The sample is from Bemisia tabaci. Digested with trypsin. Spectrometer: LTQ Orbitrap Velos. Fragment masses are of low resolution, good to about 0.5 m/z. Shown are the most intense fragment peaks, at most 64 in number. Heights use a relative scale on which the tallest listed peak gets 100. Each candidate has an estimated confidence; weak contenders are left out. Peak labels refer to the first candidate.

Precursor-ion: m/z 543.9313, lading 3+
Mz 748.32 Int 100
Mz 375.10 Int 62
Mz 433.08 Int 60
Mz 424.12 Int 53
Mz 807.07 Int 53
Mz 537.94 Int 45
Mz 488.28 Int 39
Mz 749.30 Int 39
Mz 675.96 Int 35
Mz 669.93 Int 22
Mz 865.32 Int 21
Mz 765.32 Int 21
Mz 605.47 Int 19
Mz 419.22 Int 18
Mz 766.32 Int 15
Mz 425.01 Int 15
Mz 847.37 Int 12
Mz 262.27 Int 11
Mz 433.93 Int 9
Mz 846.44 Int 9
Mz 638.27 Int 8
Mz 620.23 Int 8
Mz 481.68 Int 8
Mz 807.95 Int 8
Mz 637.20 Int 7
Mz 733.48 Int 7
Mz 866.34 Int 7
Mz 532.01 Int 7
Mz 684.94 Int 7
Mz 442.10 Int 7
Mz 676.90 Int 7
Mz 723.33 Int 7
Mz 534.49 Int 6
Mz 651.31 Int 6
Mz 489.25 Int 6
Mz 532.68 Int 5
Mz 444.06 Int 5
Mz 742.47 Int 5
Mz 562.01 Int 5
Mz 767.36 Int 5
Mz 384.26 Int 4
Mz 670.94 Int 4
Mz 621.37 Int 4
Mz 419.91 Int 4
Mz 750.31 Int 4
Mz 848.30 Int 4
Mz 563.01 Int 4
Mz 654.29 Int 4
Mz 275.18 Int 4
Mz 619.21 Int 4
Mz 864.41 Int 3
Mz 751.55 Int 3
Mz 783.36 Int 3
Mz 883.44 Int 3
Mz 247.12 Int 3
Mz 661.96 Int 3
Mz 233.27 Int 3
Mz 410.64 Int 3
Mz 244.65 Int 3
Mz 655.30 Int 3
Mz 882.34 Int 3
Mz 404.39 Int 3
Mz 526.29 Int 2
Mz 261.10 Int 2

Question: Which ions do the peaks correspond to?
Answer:
- 262.27: y(2)+
- 488.28: y(4)+
- 651.31: y(5)+
- 748.32: y(6)+
- 847.37: y(7)+
- 424.12: y(7)++
- 605.47: y(10)++
- 669.93: y(11)++
- 783.36: b(6)+
- 882.34: b(7)+
- 620.23: b(10)++
- 684.94: b(11)++
- 638.27: b(5)-NH3+
- 765.32: b(6)-H2O+
- 675.96: b(11)-H2O++
- 375.10: y(6)++ or y(9)+++
- 537.94: parent-H2O+++
- 489.25: y(4)+ M+1
- 749.30: y(6)+ M+1
- 848.30: y(7)+ M+1

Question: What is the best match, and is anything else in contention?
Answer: QYESFKVPYPEDK
Certainty: very high, 99%
Other candidates: none in contention